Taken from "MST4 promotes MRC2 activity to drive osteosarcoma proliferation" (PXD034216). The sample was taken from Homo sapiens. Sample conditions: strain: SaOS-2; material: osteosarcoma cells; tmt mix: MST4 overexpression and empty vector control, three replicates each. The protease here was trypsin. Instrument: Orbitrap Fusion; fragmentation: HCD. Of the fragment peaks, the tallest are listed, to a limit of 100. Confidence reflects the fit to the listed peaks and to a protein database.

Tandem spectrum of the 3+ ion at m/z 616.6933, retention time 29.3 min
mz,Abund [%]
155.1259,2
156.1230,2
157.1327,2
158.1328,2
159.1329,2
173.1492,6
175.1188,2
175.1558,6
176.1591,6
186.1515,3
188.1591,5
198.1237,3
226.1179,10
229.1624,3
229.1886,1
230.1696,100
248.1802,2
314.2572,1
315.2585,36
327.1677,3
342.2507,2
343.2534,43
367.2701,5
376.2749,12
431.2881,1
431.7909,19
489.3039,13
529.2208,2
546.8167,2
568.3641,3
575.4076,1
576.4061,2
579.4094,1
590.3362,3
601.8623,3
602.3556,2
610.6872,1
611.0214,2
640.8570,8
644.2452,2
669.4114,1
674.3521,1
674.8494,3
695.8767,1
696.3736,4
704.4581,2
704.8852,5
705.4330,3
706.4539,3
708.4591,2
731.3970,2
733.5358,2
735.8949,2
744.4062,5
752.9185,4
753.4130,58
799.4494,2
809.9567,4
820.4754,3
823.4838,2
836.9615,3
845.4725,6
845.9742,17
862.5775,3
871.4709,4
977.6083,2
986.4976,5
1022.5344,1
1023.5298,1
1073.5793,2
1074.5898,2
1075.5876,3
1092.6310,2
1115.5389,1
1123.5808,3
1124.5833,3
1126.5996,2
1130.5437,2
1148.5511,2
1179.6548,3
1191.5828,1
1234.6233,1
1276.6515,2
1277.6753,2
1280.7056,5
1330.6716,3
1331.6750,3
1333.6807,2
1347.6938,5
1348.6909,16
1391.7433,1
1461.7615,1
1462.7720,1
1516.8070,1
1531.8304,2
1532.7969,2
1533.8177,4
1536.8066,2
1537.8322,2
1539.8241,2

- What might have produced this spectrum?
  (tmt)-LPQTSDDEK(tmt)K(tmt)
Reliability: 0.99

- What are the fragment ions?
  230.1696 whole tag; 753.4130 y9^2+; 343.2534 b1; 315.2585 a1; 431.7909 y3^2+; 489.3039 y4^2+; 376.2749 y1; 226.1179 PQ internal; 640.8570 y7^2+; 1280.7056 y7; 367.2701 y2^2+; 704.8852 y8^2+; 986.4976 b7; 744.4062 y9-H2O^2+; 696.3736 y8-NH3^2+; 871.4709 b6; 1179.6548 y6; 590.3362 y6^2+; 198.1237 PQ-CO internal; 862.5775 y3; 568.3641 b3; 327.1677 PQT internal; 546.8167 y5^2+; 733.5358 y2; 977.6083 y4; 529.2208 PQTSD internal; 611.0214 prec-NH3^3+; 1092.6310 y5; 1115.5389 b8; 695.8767 y8-H2O^2+; 669.4114 b4; 610.6872 prec-H2O^3+; 1391.7433 y8-NH3

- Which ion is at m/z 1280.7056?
  m/z 1280.7056 is due to y7, that is, the last 7 residues (TSDDEKK), charge 1+.